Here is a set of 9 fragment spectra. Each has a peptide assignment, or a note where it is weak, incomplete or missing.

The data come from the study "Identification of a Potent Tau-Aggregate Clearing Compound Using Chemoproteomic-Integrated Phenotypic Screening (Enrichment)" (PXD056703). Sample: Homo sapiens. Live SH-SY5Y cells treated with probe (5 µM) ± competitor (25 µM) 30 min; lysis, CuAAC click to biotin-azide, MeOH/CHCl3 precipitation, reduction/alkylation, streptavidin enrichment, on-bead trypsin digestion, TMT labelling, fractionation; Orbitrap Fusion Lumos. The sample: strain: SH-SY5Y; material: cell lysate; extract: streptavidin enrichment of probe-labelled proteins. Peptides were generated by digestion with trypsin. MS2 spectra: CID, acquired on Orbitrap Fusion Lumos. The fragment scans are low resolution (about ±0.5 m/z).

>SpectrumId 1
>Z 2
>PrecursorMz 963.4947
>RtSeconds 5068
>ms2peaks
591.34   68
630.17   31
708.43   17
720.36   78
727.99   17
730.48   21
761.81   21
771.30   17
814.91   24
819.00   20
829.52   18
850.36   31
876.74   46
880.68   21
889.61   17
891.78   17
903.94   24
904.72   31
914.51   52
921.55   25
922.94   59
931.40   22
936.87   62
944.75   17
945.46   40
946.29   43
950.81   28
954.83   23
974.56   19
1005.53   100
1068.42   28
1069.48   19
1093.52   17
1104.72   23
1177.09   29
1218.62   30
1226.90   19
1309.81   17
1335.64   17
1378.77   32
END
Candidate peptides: {"LIASYC(cam)NVGDIEGASK(tmt)": "near certain"}
Calculated monoisotopic mass: 1924.9767 Da | Matched intensity: 40% | Order not fixed by the main ion series: G9-D10, G13-K16
Assignments:
591.34,y4+
708.43,b6+
720.36,y5+
771.30,y12++
814.91,y13++
850.36,y14++
921.55,b8+
931.40,y7-NH3+
1005.53,y8+
1093.52,b10+
1104.72,y9+
1218.62,y10+
1335.64,b12+
1378.77,y11+

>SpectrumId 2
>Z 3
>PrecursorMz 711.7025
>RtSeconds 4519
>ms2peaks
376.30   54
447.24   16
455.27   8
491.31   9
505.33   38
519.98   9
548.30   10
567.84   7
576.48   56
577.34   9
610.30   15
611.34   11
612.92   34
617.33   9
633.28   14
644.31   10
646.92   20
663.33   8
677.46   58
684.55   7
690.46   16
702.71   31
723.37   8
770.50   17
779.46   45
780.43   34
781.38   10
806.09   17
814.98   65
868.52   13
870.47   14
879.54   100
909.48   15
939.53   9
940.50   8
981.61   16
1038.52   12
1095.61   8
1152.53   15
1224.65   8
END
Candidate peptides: {"K(tmt)TDFFIGGEEGM(ox)AEK(tmt)": "very likely", "(tmt)-KTDFFIGGEEGM(ox)AEK(tmt)": "long shot"}
The fragments leave the site open.
Calculated monoisotopic mass: 2132.0866 Da | Matched intensity: 77% | Order not fixed by the main ion series: K1-F5
Assignments for the leading candidate:
376.30,y1+
455.27,y6++
491.31,b6++
505.33,y2+
519.98,b7++ or y7++
548.30,y8++ or b8++
567.84,y9-H2O++
576.48,y3+
577.34,y3+ M+1
612.92,b9++
633.28,y10++
677.46,b10++
723.37,y4+
770.50,b12-H2O++
779.46,b12++
806.09,b13-H2O++
814.98,b13++
868.52,b5+
870.47,b14-H2O++
879.54,b14++
909.48,y6+
981.61,b6+
1038.52,y7+
1095.61,b8+ or y8+
1152.53,y9+
1224.65,b9+

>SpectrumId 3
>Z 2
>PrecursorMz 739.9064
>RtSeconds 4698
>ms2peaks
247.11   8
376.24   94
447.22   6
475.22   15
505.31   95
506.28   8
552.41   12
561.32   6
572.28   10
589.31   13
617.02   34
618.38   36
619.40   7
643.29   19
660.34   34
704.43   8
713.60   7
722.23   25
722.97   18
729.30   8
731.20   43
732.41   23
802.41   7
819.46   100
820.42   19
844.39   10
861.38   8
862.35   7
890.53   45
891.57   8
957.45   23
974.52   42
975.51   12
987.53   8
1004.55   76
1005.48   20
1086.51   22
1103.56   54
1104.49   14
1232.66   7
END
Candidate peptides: {"VFEVNASNLEK(tmt)": "near certain"}
Calculated monoisotopic mass: 1477.7979 Da | Matched intensity: 92% | Order not fixed by the main ion series: V1-F2
Assignments:
247.11,b2+
376.24,y1+
447.22,a4+
475.22,b4+
505.31,y2+
506.28,y2+ M+1
552.41,y8++
561.32,a5+
572.28,b5-NH3+
589.31,b5+
617.02,y9++
618.38,y3+
619.40,y3+ M+1
643.29,b6-NH3+
660.34,b6+
729.30,b7-H2O+
731.20,parent-H2O++
732.41,y4+
802.41,y5-NH3+
819.46,y5+
820.42,y5+ M+1
844.39,b8-NH3+
861.38,b8+
890.53,y6+
891.57,y6+ M+1
957.45,b9-NH3+
974.52,b9+
975.51,b9+ M+1
987.53,y7-NH3+
1004.55,y7+
1005.48,y7+ M+1
1086.51,b10-NH3+
1103.56,y8+ or b10+
1232.66,y9+

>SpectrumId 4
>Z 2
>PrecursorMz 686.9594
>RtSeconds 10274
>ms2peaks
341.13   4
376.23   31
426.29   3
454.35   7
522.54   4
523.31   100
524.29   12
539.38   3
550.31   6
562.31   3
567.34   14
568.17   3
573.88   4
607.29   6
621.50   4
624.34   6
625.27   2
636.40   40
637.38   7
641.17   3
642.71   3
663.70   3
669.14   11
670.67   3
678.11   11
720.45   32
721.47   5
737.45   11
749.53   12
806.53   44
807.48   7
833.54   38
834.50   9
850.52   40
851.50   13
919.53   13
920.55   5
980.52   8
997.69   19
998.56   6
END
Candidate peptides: {"LLNILGLIFK(tmt)": "near certain"}
Calculated monoisotopic mass: 1371.9056 Da | Matched intensity: 94% | Order not fixed by the main ion series: none
Assignments:
341.13,b3+
376.23,y1+
426.29,a4+
454.35,b4+
523.31,y2+
524.29,y2+ M+1
539.38,a5+
550.31,b5-NH3+
567.34,b5+
568.17,b5+ M+1
573.88,y8++
607.29,b6-NH3+
624.34,b6+
625.27,b6+ M+1
636.40,y3+
637.38,y3+ M+1
678.11,parent-H2O++
720.45,b7-NH3+
721.47,b7-NH3+ M+1
737.45,b7+
749.53,y4+
806.53,y5+
807.48,y5+ M+1
833.54,b8-NH3+
834.50,b8-NH3+ M+1
850.52,b8+
851.50,b8+ M+1
919.53,y6+
920.55,y6+ M+1
980.52,b9-NH3+
997.69,b9+
998.56,b9+ M+1

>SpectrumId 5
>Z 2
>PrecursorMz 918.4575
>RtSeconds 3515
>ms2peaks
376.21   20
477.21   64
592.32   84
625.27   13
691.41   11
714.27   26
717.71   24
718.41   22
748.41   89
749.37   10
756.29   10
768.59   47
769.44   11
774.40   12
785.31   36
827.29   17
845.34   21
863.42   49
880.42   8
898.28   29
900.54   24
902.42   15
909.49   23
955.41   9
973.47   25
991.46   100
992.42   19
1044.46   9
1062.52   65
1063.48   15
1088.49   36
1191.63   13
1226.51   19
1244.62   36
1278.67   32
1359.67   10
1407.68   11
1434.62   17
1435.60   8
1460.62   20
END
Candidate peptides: {"LSVEESEAAGDGVDTK(tmt)": "near certain"}
Calculated monoisotopic mass: 1834.8999 Da | Matched intensity: 76% | Order not fixed by the main ion series: L1-E4, A9-G10
Assignments:
376.21,y1+
477.21,y2+
592.32,y3+
691.41,y4+
748.41,y5+
749.37,y5+ M+1
756.29,b7-H2O+
774.40,b7+
827.29,b8-H2O+
845.34,b8+
863.42,y6+
902.42,y7-H2O+
909.49,parent-H2O++
955.41,b10-H2O+
973.47,b10+ or y8-H2O+
991.46,y8+
992.42,y8+ M+1
1044.46,y9-H2O+
1062.52,y9+
1063.48,y9+ M+1
1088.49,b11+
1191.63,y10+
1226.51,b13-H2O+
1244.62,b13+
1278.67,y11+
1359.67,b14+
1407.68,y12+
1460.62,b15+

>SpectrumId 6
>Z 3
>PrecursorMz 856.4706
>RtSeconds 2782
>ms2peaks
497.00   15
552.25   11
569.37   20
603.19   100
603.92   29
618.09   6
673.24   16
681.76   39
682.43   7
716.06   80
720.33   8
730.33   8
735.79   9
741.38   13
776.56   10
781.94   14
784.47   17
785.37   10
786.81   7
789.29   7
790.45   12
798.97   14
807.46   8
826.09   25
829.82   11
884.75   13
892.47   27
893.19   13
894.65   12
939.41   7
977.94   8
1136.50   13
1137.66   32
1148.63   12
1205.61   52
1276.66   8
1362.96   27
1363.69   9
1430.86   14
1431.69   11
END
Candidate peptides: {"K(tmt)IGQQPQQPGAPPQQDYTK(tmt)": "very likely"}
Calculated monoisotopic mass: 2566.3909 Da | Matched intensity: 56% | Order not fixed by the main ion series: K1-Q5, P6-Q8, P13-K19
Assignments:
569.37,b8++
603.19,y8++
618.09,b9++
681.76,b11++
716.06,y11++
730.33,b12++
784.47,b5+
785.37,b5+ M+1
892.47,y14++
1137.66,b8+
1205.61,y8+
1276.66,y9+
1430.86,y11+
1431.69,y11+ M+1

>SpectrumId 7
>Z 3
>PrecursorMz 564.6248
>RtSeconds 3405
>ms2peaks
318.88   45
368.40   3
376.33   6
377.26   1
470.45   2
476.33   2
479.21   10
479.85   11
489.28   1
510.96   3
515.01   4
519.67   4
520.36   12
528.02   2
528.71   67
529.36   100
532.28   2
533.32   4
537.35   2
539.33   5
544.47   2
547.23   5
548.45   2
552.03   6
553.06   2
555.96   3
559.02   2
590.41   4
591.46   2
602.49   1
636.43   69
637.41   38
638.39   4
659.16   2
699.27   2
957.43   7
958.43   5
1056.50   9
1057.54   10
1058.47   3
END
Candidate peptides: {"DHQSSPYAAVPYK(tmt)": "likely"}
Assignments:
318.88,y3++
368.40,y4++
376.33,y1+
377.26,y1+ M+1
479.21,b9++
528.71,b10++
539.33,y2+
636.43,y3+
637.41,y3+ M+1
957.43,b9+
1056.50,b10+

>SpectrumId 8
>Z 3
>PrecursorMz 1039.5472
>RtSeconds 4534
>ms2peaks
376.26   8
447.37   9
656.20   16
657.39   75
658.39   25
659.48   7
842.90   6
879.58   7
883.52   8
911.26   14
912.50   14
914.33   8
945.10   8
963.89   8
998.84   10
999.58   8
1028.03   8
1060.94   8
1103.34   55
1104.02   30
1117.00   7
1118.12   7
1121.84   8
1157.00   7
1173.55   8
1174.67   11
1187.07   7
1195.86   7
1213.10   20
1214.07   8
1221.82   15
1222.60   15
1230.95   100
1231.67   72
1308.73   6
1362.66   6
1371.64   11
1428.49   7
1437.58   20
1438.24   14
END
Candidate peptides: {"LTSTNRPINPSTGELSTSSSSNDIPIAK(tmt)": "very likely"}
Calculated monoisotopic mass: 3115.6200 Da | Matched intensity: 43% | Order not fixed by the main ion series: L1-I8, P10-S19, N22-I24, P25-I26
Assignments:
376.26,y1+
447.37,y2+
656.20,b6-NH3+
657.39,y4+
658.39,y4+ M+1
883.52,b8+
963.89,b19-H2O++ or b19-NH3++
999.58,y7+
1060.94,y19++
1173.55,y9+
1221.82,b24-H2O++
1230.95,b24++
1371.64,b27++

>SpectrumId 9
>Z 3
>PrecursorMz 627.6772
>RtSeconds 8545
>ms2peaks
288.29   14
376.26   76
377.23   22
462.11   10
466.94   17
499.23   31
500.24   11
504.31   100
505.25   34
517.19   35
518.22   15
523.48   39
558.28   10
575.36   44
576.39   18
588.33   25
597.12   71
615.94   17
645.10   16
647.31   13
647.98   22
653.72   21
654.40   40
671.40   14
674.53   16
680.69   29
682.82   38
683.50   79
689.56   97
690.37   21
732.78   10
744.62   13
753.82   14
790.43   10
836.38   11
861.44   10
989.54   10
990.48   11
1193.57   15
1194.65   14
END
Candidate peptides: {"TSQTVATFLDELAQK(tmt)": "near certain"}
Calculated monoisotopic mass: 1880.0094 Da | Matched intensity: 73% | Order not fixed by the main ion series: T1-T4, T7-F8, L9-E11
Assignments:
288.29,y3++
376.26,y1+
377.23,y1+ M+1
499.23,b5-H2O+
504.31,y2+
505.25,y2+ M+1
517.19,b5+
518.22,b5+ M+1
523.48,y7++
558.28,y3-NH3+
575.36,y3+
576.39,y3+ M+1
588.33,b6+
597.12,y8++ or b11++
645.10,b12-H2O++
647.31,y9++
653.72,b12++
671.40,y4-NH3+ or b7-H2O+
682.82,y10++
689.56,b13++
732.78,y11++
744.62,b14-H2O++
753.82,b14++
836.38,b8+
1193.57,b11+
1194.65,b11+ M+1